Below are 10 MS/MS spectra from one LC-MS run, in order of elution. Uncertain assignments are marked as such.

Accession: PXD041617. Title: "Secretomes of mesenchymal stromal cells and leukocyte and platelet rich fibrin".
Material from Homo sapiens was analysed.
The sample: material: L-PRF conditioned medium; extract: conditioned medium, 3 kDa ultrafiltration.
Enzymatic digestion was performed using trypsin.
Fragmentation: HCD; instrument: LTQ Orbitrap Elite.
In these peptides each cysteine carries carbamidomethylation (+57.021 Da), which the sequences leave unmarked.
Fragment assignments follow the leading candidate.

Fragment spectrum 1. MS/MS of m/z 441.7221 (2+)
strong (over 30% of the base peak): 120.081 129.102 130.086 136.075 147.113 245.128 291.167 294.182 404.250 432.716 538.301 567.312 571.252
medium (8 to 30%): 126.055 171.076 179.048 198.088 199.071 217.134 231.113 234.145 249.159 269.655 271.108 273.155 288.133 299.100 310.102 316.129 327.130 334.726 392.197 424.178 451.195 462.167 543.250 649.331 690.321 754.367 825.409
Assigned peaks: {"147.113": "y1+ +K", "234.145": "y2+ +S", "291.167": "y3+ +G", "404.250": "y4+ +I", "567.312": "y5+ +Y", "825.409": "y7+ +E[Dehydrated]F", "316.129": "b3+ +GE[Dehydrated]F", "129.102": "y1-H2O+", "130.086": "y1-NH3+", "273.155": "y3-H2O+", "288.133": "a3+", "432.716": "p-H2O++", "120.081": "imm. F", "136.075": "imm. Y"}
Hits:
#1 GE[Dehydrated]FYIGSK	85%
PTMs: dehydration on E2; Calculated monoisotopic mass: 881.4283 Da; Cleavages seen: 6 of 7; Species: Homo sapiens

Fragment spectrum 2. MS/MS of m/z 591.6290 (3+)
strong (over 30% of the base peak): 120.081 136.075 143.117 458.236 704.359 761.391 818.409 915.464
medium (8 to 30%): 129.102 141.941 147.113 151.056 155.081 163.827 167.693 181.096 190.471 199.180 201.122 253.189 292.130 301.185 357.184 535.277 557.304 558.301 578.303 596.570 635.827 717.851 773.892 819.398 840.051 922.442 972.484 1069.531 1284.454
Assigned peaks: {"147.113": "y1+ +K", "301.185": "y3+ +GP", "557.304": "y6+ +GAQ", "704.359": "y7+ +F", "761.391": "y8+ +G", "818.409": "y9+ +G", "915.464": "y10+ +P", "458.236": "y10++", "972.484": "y11+ +G", "1069.531": "y12+ +P", "535.277": "y12++", "129.102": "y1-H2O+", "143.117": "a2+", "155.081": "int GP", "292.130": "int YQ", "120.081": "imm. F", "136.075": "imm. Y"}
Hits:
#1 GLYQGAGGPGPGGFGAQGPK	90%
PTMs: none; Calculated monoisotopic mass: 1771.8642 Da; Cleavages seen: 9 of 19; Species: Homo sapiens

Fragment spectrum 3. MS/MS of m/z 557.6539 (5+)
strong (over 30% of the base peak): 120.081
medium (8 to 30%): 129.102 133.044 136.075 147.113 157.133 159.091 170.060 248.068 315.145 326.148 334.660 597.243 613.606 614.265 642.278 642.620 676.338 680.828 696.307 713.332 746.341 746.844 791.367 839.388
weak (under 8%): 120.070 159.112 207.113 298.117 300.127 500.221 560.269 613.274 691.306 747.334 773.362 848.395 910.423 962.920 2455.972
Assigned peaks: {"147.113": "y1+ +K", "676.338": "y5+", "773.362": "y6+ +N[Ammonia-loss]", "910.423": "y7+ +H", "680.828": "y11++", "746.341": "y12++ +M", "839.388": "y14++ +SV", "613.274": "y15+++ +C", "962.920": "y16++ +S", "642.278": "y16+++", "691.306": "y17+++ +F", "315.145": "b2+ +WQ", "500.221": "b4+ +QG", "614.265": "b5+ +N", "713.332": "b6+ +V", "129.102": "y1-H2O+", "298.117": "b2-NH3+", "597.243": "b5-NH3+", "696.307": "b6-NH3+", "248.068": "int SC", "300.127": "int QGN", "120.081": "imm. F", "133.044": "imm. C(cam)", "136.075": "imm. Y", "159.091": "imm. W", "613.606": "y15+++ isotope", "746.844": "y12++ isotope"}
Hits:
#1 WQQGNVFSCSVMHEALHN[Ammonia-loss]HYTQK	70%

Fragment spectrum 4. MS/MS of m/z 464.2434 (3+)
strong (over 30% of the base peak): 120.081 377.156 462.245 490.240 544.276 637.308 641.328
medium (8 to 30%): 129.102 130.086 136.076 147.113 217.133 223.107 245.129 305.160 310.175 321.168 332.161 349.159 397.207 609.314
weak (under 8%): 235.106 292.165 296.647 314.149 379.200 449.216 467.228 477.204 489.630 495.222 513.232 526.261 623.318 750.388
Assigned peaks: {"147.113": "y1+ +K", "310.175": "y2+ +Y", "397.207": "y3+ +S", "544.276": "y4+ +F", "641.328": "y5+ +P", "321.168": "y5++", "377.156": "b3+ +[Glu->pyro-Glu]-EQH", "490.240": "b4+ +L", "637.308": "b5+ +F", "750.388": "b6+ +L", "129.102": "y1-H2O+", "130.086": "y1-NH3+", "292.165": "y2-H2O+", "379.200": "y3-H2O+", "526.261": "y4-H2O+", "623.318": "y5-H2O+", "349.159": "a3+", "462.245": "a4+", "609.314": "a5+", "217.133": "int PF-CO", "235.106": "int FS", "245.129": "int PF", "314.149": "int PFS-H2O", "332.161": "int PFS", "495.222": "int PFSY", "120.081": "imm. F", "136.076": "imm. Y"}
Hits:
#1 [Glu->pyro-Glu]-EQHLFLPFSYK	75%

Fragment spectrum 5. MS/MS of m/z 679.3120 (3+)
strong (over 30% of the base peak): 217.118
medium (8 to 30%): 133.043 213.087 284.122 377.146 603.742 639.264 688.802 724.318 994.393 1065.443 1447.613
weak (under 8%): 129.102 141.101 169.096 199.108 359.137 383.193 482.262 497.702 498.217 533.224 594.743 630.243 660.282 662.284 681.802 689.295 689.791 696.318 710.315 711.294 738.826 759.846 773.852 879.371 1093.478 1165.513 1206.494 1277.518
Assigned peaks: {"217.118": "y2+ +PT", "377.146": "y3+ +C", "169.096": "b2+ +AP", "284.122": "b3+ +D", "879.371": "b9+", "1065.443": "b11+ +AD", "533.224": "b11++", "1277.518": "b13+ +PD", "639.264": "b13++", "1447.613": "b15+ +LG", "724.318": "b15++", "773.852": "b16++ +V", "199.108": "y2-H2O+", "359.137": "y3-H2O+", "141.101": "a2+", "213.087": "int PD", "383.193": "int PDLG", "482.262": "int PDLGV", "133.043": "imm. C(cam)"}
Hits:
#1 APDAGGCLHADPDLGVLCPT	90%
PTMs: only the fixed ones; Calculated monoisotopic mass: 2034.9139 Da; Cleavages seen: 9 of 19; Species: Homo sapiens

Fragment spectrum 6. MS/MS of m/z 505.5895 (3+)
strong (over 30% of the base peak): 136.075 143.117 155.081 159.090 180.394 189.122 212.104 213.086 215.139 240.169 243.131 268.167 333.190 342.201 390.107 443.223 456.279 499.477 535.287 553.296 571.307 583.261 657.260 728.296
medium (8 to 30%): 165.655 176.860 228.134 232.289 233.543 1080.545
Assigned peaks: {"189.122": "y2+ +AV", "456.279": "y5+ +PGL", "243.131": "b2+ +EL", "342.201": "b3+ +V", "571.307": "b5+ +QT", "553.296": "b5-H2O+", "215.139": "a2+", "268.167": "int PGL", "390.107": "int NCD", "443.223": "int QTVN"}
Hits:
#1 ELVQTVNCDPGLAV	80%

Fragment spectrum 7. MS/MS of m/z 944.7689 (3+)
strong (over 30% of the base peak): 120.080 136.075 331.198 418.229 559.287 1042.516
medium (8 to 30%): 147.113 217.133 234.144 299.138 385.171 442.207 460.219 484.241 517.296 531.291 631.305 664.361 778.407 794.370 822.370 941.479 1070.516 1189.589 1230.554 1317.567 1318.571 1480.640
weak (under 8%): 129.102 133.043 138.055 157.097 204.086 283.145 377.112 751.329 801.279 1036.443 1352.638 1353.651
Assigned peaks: {"147.113": "y1+ +K", "234.144": "y2+ +S", "331.198": "y3+ +P", "418.229": "y4+ +S", "517.296": "y5+ +V", "664.361": "y6+ +F", "778.407": "y7+ +N", "941.479": "y8+ +Y", "1070.516": "y9+ +E", "1230.554": "y10+ +C", "1317.567": "y11+ +S", "1480.640": "y12+ +Y", "460.219": "b4+", "559.287": "b5+ +V", "1042.516": "b10+", "1189.589": "b11+ +F", "1352.638": "b12+ +Y", "129.102": "y1-H2O+", "157.097": "y3-H2O++", "442.207": "b4-H2O+", "217.133": "a2+", "531.291": "a5+", "377.112": "int SCE", "385.171": "int PTGE", "484.241": "int PTGEV", "631.305": "int PTGEVF", "120.080": "imm. F", "133.043": "imm. C(cam)", "136.075": "imm. Y", "1318.571": "y11+ isotope", "1353.651": "b12+ isotope"}
Hits:
#1 PFSQVPTGEVFYYSCEYNFVSPSK	99%
PTMs: only the fixed ones; Calculated monoisotopic mass: 2831.2789 Da; Cleavages seen: 16 of 23

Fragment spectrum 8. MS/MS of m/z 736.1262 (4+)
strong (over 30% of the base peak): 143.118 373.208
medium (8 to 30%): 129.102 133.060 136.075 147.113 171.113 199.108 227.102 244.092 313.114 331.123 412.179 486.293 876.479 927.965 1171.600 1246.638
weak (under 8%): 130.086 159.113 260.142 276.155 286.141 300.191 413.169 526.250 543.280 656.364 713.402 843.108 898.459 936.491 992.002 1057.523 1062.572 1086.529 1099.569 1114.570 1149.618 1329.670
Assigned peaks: {"147.113": "y1+ +K", "276.155": "y2+ +E", "373.208": "y3+ +P", "486.293": "y4+ +L", "300.191": "y5++ +L", "876.479": "y7+ +YN", "1062.572": "y9+ +SV", "1149.618": "y10+ +S", "1171.600": "y21++", "171.113": "b2+ +AV", "286.141": "b3+ +D", "129.102": "y1-H2O+", "130.086": "y1-NH3+", "143.118": "a2+", "199.108": "int PE-CO", "227.102": "int PE", "244.092": "int DQ", "260.142": "int MK", "313.114": "int DQS-H2O", "331.123": "int DQS", "136.075": "imm. Y"}
Hits:
#1 AVDQSVLLMKPDAELSASSVYNLLPEK + an aluminium ion in place of three protons (+23.958 Da) (site open)	40%

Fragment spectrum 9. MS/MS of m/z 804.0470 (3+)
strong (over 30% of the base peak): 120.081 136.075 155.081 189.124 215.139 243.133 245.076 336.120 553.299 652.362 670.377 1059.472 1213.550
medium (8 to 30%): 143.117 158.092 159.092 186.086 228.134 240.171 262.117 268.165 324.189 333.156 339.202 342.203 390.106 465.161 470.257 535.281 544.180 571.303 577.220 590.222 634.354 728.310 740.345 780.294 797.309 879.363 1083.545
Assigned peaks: {"189.124": "y2+ +AV", "243.133": "b2+ +EL", "342.203": "b3+ +V", "470.257": "b4+ +Q", "571.303": "b5+ +T", "670.377": "b6+ +V", "1059.472": "b9+ +NCD", "1213.550": "b11+ +PG", "324.189": "b3-H2O+", "553.299": "b5-H2O+", "652.362": "b6-H2O+", "215.139": "a2+", "155.081": "int PG", "158.092": "int NA-CO", "186.086": "int NA", "228.134": "int VQ", "245.076": "int DE", "262.117": "int FN", "268.165": "int PGL", "333.156": "int FNA", "336.120": "int GYD", "339.202": "int PGLA", "390.106": "int NCD", "465.161": "int GYDE", "120.081": "imm. F", "136.075": "imm. Y"}
Hits:
#1 ELVQTVNCDPGLAVGYDEFNAV	90%
PTMs: only the fixed ones; Calculated monoisotopic mass: 2409.1158 Da; Cleavages seen: 8 of 21; Species: Homo sapiens

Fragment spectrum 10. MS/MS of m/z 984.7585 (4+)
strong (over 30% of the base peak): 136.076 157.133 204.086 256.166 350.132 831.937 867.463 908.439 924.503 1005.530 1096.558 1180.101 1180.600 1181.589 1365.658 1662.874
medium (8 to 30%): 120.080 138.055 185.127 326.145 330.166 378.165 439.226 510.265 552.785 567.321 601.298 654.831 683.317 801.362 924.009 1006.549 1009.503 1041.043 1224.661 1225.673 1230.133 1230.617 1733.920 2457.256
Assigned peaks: {"601.298": "y5+", "1096.558": "y10+", "1224.661": "y11+ +K", "1662.874": "y15+", "831.937": "y15++", "1733.920": "y16+ +A", "867.463": "y16++", "924.009": "y17++ +L", "1005.530": "y18++ +Y", "1041.043": "y19++ +A", "1180.101": "y21++ +YD", "185.127": "b2+ +AI", "256.166": "b3+ +A", "908.439": "b10+", "1009.503": "b11+ +T", "1365.658": "b15+", "157.133": "a2+", "326.145": "int PNN", "330.166": "int TLD", "350.132": "int YDA", "378.165": "int VYD", "439.226": "int PNNL", "567.321": "int PNNLK", "120.080": "imm. F", "136.076": "imm. Y", "924.503": "y17++ isotope", "1180.600": "y21++ isotope", "1225.673": "y11+ isotope"}
Hits:
#1 AIAANEAD[Dehydrated]AVTLDAGLVYDAYLAPNNLKPVVAEFYGSK	20%
#2 AIAANE[Dehydrated]ADAVTLDAGLVYDAYLAPNNLKPVVAEFYGSK	10%
The doubt is over which residue is modified.